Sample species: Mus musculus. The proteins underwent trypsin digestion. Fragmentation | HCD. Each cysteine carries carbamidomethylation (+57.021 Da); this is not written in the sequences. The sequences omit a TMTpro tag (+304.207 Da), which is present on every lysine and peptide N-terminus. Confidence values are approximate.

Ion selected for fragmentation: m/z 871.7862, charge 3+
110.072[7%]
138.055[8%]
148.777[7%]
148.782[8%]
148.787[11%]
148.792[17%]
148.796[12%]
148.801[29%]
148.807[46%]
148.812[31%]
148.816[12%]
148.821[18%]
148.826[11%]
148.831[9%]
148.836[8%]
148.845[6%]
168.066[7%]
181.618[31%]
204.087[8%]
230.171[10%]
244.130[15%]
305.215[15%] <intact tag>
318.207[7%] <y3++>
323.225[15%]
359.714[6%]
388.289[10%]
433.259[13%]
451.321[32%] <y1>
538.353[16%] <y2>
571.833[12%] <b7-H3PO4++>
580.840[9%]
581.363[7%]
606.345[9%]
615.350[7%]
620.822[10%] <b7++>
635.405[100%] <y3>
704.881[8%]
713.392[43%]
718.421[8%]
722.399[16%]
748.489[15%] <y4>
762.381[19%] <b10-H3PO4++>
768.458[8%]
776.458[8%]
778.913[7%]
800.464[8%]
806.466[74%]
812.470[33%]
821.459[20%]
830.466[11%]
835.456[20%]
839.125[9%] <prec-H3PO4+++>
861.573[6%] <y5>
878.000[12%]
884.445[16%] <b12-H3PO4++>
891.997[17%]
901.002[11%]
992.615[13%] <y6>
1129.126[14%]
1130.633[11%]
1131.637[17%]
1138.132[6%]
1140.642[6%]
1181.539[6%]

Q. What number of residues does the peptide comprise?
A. 16 residues long.

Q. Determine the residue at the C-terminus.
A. Lysine, i.e. K.

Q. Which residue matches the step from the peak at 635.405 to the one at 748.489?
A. The gap comes to 113.084. The residue that fits is leucine or isoleucine (L/I), residue mass 113.084.

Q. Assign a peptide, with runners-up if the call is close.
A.
#1 RS(ph)LDRLDS(ph)VDMLLPSK	99%

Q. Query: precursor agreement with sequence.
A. The theoretical m/z is 871.7838, which gives an error of +2.8 ppm.